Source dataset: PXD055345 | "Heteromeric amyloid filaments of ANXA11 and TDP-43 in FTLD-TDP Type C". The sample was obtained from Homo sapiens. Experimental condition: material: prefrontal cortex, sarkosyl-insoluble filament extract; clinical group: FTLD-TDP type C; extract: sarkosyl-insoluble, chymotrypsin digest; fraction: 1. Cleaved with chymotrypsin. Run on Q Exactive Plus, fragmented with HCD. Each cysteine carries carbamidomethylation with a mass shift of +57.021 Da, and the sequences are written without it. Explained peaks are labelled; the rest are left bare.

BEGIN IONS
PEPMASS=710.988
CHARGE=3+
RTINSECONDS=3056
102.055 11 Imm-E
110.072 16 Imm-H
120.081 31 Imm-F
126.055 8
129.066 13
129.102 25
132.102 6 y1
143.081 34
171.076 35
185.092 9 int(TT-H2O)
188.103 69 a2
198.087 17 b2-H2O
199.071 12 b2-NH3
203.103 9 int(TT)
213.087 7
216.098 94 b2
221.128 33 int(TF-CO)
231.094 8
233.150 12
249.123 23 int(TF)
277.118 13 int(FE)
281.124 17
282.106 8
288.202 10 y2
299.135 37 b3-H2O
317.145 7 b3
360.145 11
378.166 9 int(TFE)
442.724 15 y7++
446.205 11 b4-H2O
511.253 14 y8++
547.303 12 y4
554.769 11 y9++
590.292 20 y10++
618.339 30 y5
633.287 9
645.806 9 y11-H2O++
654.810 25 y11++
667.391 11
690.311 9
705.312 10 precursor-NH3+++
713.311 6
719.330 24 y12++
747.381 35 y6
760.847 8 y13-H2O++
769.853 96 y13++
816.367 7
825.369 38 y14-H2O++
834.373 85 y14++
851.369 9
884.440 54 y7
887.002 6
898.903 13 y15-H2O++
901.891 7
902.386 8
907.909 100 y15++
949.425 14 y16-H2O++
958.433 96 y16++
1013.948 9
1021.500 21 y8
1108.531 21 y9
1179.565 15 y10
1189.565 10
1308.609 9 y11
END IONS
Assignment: NTTFETEEASHHEACVRL
Reliability: 0.99
Modified residues: only the fixed ones
Calculated monoisotopic mass: 2129.9436 Da
Share of listed intensity explained: 82%
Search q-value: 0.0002
Species: Homo sapiens
Residues whose order the peaks leave open: N1-T2, C15-V16